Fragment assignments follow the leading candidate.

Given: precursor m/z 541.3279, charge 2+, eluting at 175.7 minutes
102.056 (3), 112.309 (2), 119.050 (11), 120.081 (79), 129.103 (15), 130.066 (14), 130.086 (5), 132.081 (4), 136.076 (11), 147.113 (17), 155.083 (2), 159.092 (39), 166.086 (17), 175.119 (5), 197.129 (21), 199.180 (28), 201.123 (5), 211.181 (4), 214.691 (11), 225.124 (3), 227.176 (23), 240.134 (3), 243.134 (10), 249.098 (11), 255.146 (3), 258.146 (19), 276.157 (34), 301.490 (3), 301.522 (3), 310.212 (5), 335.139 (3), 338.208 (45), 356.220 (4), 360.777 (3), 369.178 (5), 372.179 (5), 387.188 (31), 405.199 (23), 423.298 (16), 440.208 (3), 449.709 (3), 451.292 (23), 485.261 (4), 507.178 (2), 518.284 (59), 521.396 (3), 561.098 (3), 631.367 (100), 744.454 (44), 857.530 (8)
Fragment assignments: 147.113 y1 +K, 276.157 y2 +E, 405.199 y3 +E, 518.284 y4 +L, 631.367 y5 +L, 744.454 y6 +L, 857.530 y7 +L, 225.124 b2 +(pyro)-QI, 338.208 b3 +L, 451.292 b4 +L, 129.103 y1-H2O, 130.086 y1-NH3, 258.146 y2-H2O, 387.188 y3-H2O, 197.129 a2, 310.212 a3, 423.298 a4, 199.180 int. IL-CO, 227.176 int. IL, 243.134 int. LE, 356.220 int. LLE, 372.179 int. LEE, 485.261 int. LLEE, 102.056 imm(E)
Assignment: (pyro)-QILLLLEEK, probability 99%
Precursor error: -1.7 ppm | Explained intensity: 68% | Bond coverage: 7 of 8 | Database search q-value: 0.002 | Precursor neutral mass: 1080.641 Da | Residues the ladder does not order: Q1-I2

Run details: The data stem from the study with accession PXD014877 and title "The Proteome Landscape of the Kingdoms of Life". Sample conditions: organism: Gallus gallus; fraction: high-pH fraction 7. The proteins had been digested by trypsin. Instrument = Q Exactive; fragmentation = HCD.